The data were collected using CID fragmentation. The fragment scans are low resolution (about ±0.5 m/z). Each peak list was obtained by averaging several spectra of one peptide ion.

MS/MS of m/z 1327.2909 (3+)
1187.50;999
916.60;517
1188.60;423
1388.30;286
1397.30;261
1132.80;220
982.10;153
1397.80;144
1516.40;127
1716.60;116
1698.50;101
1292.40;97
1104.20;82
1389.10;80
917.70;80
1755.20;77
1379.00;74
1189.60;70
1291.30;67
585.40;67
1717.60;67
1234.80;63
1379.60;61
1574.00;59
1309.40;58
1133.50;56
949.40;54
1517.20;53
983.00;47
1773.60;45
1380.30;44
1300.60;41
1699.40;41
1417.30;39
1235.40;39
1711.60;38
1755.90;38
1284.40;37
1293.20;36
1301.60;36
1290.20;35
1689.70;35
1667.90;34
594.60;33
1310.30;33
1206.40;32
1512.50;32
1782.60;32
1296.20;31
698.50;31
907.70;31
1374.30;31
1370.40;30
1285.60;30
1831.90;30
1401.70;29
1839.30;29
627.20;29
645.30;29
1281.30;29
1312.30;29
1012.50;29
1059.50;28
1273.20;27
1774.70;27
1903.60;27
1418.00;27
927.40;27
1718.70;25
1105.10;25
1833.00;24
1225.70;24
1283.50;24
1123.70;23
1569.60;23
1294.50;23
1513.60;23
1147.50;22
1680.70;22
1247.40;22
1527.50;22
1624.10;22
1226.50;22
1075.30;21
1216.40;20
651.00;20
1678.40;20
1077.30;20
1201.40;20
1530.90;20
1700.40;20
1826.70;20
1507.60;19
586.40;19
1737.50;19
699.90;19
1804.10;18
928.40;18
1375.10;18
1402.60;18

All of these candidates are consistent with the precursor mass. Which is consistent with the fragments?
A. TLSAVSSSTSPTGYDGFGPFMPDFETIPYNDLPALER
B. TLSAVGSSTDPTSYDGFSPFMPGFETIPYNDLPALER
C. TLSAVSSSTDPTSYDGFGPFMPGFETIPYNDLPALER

C

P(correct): 0.99
Fragment ions: y10 = 1187.50, y16(2+) = 916.60, y10 13C = 1188.60, b27-18(2+) = 1388.30, b27(2+) = 1397.30, y20(2+) = 1132.80, y17(2+) = 982.10, y27(2+) = 1516.40, b17 = 1716.60, b32(2+) = 1698.50, y23(2+) = 1292.40, y19(2+) = 1104.20, y5 = 585.40, b17 13C = 1717.60, b14-18 = 1379.60, b10 = 949.40, y11 = 1300.60, y25(2+) = 1417.30, y11 13C = 1301.60, y30(2+) = 1667.90, y6 = 698.50, y16 = 1831.90, y12 = 1401.70, y16 13C = 1833.00, b16 = 1569.60, b12 = 1147.50, y5 13C = 586.40, y12 13C = 1402.60